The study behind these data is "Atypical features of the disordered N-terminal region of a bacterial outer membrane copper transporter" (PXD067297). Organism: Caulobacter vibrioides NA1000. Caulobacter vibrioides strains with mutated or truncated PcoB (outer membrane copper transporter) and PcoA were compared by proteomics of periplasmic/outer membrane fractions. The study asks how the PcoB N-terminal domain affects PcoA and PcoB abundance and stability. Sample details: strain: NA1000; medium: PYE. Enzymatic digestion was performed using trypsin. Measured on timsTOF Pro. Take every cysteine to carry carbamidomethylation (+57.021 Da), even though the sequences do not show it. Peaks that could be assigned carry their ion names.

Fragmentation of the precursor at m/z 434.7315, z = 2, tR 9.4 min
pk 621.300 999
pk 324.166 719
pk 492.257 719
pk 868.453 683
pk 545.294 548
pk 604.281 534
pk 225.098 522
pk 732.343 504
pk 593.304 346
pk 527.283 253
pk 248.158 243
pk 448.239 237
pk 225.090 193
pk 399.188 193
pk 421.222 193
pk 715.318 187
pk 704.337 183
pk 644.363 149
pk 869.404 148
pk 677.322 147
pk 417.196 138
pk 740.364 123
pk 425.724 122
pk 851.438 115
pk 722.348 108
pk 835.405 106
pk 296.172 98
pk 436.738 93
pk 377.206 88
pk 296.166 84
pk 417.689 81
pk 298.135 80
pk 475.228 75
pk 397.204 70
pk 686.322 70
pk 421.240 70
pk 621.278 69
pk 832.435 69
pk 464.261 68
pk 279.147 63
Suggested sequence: no peptide assigned
Precursor neutral mass: 867.448 Da